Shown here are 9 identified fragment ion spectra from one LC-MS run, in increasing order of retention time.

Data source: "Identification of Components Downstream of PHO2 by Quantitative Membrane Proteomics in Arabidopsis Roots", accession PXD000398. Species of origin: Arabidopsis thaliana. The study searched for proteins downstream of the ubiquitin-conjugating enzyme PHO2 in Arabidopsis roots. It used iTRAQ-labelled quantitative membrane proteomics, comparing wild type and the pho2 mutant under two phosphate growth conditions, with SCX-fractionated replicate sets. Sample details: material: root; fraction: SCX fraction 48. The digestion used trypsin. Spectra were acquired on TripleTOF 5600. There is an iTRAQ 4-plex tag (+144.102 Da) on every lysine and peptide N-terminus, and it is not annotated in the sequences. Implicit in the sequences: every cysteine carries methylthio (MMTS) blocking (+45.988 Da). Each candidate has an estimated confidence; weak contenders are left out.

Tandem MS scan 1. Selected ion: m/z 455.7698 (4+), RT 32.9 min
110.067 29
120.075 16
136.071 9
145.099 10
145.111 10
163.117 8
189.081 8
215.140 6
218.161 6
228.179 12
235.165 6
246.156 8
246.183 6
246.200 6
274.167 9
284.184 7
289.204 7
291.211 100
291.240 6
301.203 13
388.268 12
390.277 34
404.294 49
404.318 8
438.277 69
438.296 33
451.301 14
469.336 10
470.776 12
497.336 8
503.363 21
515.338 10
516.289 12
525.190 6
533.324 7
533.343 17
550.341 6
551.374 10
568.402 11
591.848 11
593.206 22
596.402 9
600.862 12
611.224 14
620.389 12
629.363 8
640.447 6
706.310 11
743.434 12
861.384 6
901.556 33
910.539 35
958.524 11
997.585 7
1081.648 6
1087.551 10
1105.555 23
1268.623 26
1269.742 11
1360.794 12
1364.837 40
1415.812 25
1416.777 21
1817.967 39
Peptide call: ELEIKPTTSELK - 99%
Modifications: only the fixed ones
Matched peaks:
145.111  cleaved tag
246.156  a1
291.211  y1
404.294  y2
515.338  y3-18
533.343  y3
550.341  b7(2+)
591.848  b8-18(2+)
600.862  b8(2+)
629.363  b4
901.556  b5
910.539  prec(2+)
1081.648  b7-18
1269.742  b9-18
1415.812  y10-18
1416.777  b10

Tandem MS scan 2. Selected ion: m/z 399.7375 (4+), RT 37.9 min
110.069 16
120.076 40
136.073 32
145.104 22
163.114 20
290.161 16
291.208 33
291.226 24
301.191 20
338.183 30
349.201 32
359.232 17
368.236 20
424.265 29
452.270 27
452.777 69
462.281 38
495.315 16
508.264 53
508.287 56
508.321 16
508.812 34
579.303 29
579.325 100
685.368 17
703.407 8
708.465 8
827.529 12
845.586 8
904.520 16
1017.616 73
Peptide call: TLKTDGIAGLYR - 90%
Modifications: only the fixed ones
Matched peaks:
136.073  Y immonium
290.161  y5(2+)
338.183  y2
424.265  b5(2+)
452.777  b6(2+)
508.287  y4
579.325  y5
904.520  b6
1017.616  b7

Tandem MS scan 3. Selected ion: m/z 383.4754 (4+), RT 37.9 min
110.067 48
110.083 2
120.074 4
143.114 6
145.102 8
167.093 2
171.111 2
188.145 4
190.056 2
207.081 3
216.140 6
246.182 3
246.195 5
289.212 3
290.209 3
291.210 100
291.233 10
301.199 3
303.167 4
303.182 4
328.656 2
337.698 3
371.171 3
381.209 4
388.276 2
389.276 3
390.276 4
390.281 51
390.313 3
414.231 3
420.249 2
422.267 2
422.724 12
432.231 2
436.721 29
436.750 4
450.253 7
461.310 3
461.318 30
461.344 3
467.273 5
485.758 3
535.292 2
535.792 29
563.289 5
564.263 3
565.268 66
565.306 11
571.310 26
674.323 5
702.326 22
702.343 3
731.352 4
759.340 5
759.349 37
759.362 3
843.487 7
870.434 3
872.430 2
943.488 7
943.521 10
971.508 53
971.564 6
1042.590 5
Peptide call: ASFDHGLVVAVK - 99%
Modifications: only the fixed ones
Matched peaks:
171.111  internal GL
291.210  y1
303.182  b2
371.171  b6-18(2+)
390.281  y2
432.231  b3-18
436.721  b7(2+)
450.253  b3
461.318  y3
535.792  b9(2+)
565.268  b4
571.310  b10(2+)
702.326  b5
731.352  a6
759.349  b6
872.430  b7
971.508  b8

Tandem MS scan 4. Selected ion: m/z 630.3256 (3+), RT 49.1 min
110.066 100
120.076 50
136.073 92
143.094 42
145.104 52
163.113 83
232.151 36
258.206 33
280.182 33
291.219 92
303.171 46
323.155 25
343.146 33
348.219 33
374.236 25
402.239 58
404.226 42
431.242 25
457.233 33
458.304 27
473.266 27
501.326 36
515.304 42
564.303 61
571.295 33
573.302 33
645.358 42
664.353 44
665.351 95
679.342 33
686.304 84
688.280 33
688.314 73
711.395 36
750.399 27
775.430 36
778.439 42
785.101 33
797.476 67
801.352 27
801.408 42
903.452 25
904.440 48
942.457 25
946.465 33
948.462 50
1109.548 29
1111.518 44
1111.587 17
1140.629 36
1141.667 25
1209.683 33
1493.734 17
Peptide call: EGQNDIFYITGESK - 90%
Modifications: only the fixed ones
Matched peaks:
136.073  Y immonium
291.219  y1
431.242  a3
564.303  y4
665.351  y5
688.314  b5
778.439  y6
948.462  b7
1111.518  b8

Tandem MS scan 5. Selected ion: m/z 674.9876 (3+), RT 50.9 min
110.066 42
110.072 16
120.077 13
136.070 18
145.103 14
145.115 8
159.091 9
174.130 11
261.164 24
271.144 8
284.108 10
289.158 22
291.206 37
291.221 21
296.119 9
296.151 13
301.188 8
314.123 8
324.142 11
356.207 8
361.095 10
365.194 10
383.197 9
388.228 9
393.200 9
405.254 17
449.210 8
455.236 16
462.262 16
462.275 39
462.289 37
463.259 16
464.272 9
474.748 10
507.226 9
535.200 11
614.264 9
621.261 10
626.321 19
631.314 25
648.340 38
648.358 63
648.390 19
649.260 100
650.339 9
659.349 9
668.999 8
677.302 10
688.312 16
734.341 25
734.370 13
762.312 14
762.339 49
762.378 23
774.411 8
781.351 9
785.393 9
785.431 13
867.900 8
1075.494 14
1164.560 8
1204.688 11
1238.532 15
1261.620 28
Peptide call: GSPCNIPTDYHWGNK - 99%
Modifications: only the fixed ones
Matched peaks:
110.072  H immonium
159.091  W immonium
261.164  a2
289.158  b2
291.221  y1
388.228  y2-17
405.254  y2
462.275  y3
474.748  y6(2+)
621.261  a5
631.314  y9(2+)
648.358  y4
649.260  b5
762.339  b6
781.351  b12(2+)
785.431  y5
867.900  y13(2+)
1164.560  y8
1238.532  b10
1261.620  y9

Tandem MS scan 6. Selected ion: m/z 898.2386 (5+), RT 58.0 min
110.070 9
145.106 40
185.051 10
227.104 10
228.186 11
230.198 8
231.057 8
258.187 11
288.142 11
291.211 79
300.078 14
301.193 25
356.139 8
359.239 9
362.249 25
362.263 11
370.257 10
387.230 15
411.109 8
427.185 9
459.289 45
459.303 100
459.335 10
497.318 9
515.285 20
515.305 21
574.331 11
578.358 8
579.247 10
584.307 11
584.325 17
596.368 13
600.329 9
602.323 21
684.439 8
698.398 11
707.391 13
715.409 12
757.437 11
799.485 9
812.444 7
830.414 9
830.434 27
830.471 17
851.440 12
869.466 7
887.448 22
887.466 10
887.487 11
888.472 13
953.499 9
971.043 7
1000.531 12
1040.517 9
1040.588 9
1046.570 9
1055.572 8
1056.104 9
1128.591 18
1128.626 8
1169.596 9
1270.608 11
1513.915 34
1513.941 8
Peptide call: LEQSLDGLQIKPEEASTLVEDDDSSNDTESNDQHPAK - 90%
Modifications: only the fixed ones
Matched peaks:
110.070  H immonium
230.198  a1
258.187  b1
291.211  y1
359.239  a2
362.249  y2
370.257  internal KP
387.230  b2
459.303  y3
515.285  b3
574.331  a4
584.307  b4-18
596.368  y4
602.323  b4
698.398  b5-17
707.391  y5-17
715.409  b5
757.437  b11(2+)
830.434  b6
869.466  b7-18
887.466  b7
953.499  y7
1000.531  b8
1040.517  y8
1055.572  b17-18(2+)
1128.591  b9
1270.608  y10

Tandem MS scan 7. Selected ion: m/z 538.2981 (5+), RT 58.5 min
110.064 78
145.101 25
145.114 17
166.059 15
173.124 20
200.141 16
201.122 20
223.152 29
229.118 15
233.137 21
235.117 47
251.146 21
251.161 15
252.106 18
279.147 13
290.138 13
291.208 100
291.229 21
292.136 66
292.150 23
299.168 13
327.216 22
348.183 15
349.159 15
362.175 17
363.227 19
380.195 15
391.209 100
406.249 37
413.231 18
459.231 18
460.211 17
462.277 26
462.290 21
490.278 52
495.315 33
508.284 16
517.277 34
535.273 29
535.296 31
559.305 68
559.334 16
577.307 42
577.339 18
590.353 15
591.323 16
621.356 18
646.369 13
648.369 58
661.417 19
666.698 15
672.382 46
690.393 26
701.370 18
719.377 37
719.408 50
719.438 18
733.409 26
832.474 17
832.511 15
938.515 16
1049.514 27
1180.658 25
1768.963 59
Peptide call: M[+15.9949]VVSLVEPIHLEPHNLALEDK - 99%
Modifications: oxidation on M1
Matched peaks:
292.150  b1
327.216  b2-64
380.195  internal HLE
391.209  b2
406.249  y2
462.290  a3
490.278  b3
517.277  y3-18
559.305  b4-18
577.307  b4
646.369  internal PHNLAL
648.369  y4
666.698  y16(3+)
672.382  b5-18
690.393  b5
719.408  y5
733.409  y18(3+)
832.474  y6
1180.658  y9

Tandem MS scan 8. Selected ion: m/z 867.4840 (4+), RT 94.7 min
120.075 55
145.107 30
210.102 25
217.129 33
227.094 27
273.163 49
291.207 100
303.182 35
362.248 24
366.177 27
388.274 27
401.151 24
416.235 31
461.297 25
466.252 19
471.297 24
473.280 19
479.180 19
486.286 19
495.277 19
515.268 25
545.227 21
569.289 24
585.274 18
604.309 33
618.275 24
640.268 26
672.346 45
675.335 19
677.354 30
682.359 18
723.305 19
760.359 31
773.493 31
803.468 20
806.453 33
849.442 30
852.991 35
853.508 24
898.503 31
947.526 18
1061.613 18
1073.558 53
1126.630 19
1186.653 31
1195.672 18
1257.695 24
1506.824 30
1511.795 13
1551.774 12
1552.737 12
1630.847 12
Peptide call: QGTFVEGIKEEVVLSPAHALSLIAAGEEQR - 90%
Modifications: only the fixed ones
Matched peaks:
273.163  b1
303.182  y2
618.275  y5
760.359  y7
852.991  b13(2+)
1073.558  y10
1186.653  y11
1257.695  y12
1506.824  b11

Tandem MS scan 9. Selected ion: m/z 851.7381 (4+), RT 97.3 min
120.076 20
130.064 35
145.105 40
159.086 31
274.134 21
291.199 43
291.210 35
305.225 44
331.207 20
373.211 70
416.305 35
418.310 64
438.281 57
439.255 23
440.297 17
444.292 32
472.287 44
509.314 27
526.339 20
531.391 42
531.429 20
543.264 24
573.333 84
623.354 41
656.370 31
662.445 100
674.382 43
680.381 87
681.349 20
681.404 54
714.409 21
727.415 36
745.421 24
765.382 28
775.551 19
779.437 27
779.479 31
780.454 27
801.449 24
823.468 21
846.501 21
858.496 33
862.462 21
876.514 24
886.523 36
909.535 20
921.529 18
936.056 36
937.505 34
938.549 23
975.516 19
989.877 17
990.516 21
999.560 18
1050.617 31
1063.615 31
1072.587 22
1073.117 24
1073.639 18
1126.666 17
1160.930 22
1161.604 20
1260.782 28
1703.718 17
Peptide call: VSLETAPAQRPHGILGVWSPILSAVGNAFK - 90%
Modifications: only the fixed ones
Matched peaks:
291.210  y1
331.207  b2
416.305  a3
438.281  y2
444.292  b3
509.314  y3
573.333  b4
623.354  y4
656.370  b5-18
674.382  b5
680.381  y5
727.415  b6-18
745.421  b6
801.449  b14(2+)
937.505  y8
1050.617  y9
1072.587  b19(2+)